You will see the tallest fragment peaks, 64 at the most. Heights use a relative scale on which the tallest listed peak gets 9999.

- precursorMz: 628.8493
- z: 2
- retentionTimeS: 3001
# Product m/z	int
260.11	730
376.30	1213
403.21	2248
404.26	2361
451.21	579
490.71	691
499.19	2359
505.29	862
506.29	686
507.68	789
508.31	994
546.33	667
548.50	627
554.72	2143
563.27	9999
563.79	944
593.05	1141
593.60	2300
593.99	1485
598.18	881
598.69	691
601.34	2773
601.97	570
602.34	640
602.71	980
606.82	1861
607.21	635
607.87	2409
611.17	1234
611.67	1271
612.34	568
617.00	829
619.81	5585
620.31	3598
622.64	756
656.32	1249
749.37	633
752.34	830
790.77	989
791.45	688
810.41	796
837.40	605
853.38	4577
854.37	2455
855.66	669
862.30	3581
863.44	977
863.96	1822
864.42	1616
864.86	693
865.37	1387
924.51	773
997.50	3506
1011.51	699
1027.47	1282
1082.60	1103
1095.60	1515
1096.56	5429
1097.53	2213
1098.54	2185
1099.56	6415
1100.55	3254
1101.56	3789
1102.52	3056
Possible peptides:
1. (+304.21)-VTGTFNSAR: 99%
PTMs: a TMTpro tag on the N-terminus | Elemental formula: C48[13C]7H90N14[15N]2O17 | Calculated mass: 1255.6845 Da | Precursor error: -0.4 ppm | Backbone bonds with an ion: 6 of 8 | Source protein: Uncharacterized protein (KY5_2333c, A0A291Q6J4) | Species: Streptomyces formicae
Fragment assignments: 376.30 a1, 404.26 b1, 505.29 b2, 619.81 parent-H2O 2+, 752.34 y7, 810.41 b5, 853.38 y8, 854.37 y8 isotope, 924.51 b6, 1011.51 b7, 1082.60 b8

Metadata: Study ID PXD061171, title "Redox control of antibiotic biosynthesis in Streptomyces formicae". The sample under study is from Streptomyces formicae. Conditions of this sample: material: whole-cell biomass; medium: SFM agar; time: 5 days growth. Proteolytic enzyme: trypsin. Data were collected with CID fragmentation on Orbitrap Eclipse. Fragments were measured at unit resolution, so match them within 0.5 m/z.